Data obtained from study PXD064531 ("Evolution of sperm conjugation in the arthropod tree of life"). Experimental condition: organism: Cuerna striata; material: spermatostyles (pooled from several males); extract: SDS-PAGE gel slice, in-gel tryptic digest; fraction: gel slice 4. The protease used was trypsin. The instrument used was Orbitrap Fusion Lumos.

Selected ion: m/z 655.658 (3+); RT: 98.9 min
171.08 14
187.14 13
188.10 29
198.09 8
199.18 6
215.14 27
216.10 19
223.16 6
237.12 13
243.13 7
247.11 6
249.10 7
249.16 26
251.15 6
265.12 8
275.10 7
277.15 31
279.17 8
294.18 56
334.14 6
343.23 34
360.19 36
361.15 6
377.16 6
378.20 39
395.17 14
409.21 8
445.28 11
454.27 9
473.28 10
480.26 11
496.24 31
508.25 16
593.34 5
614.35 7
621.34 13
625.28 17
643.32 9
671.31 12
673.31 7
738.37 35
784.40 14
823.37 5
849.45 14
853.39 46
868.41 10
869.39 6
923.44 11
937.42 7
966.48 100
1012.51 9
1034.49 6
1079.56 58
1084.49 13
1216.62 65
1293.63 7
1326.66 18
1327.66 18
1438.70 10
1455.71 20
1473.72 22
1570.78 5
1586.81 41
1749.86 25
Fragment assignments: [(294.18, "y2 +FK"), (409.21, "y3 +D"), (496.24, "y4 +S"), (625.28, "y5 +E"), (738.37, "y6 +L"), (853.39, "y7 +D"), (966.48, "y8 +L"), (1079.56, "y9 +I"), (1216.62, "y10 +H"), (1473.72, "y12 +EQ"), (1586.81, "y13 +L"), (1749.86, "y14 +Y"), (216.10, "b2 +NT"), (277.15, "y2-NH3"), (1326.66, "y11-H2O"), (1327.66, "y11-NH3"), (1455.71, "y12-H2O"), (198.09, "b2-H2O"), (361.15, "b3-H2O"), (188.10, "a2"), (215.14, "int. LE-CO"), (223.16, "int. HI-CO"), (237.12, "int. TY-CO"), (243.13, "int. LE"), (247.11, "int. TY-H2O"), (251.15, "int. HI"), (265.12, "int. TY"), (360.19, "int. TYL-H2O"), (377.16, "int. EQH-H2O"), (378.20, "int. TYL"), (395.17, "int. EQH"), (508.25, "int. LEQH")]
Putative IDs: {"NTYLEQHILDLESDFK": 0.99}
PTMs: none; Formula: C88H133N21O30; Share of listed intensity explained: 72%; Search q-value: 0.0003; Protein match: Uncharacterized protein (g.28730, A0A1B6GV49); Termini: one end was not made by the enzyme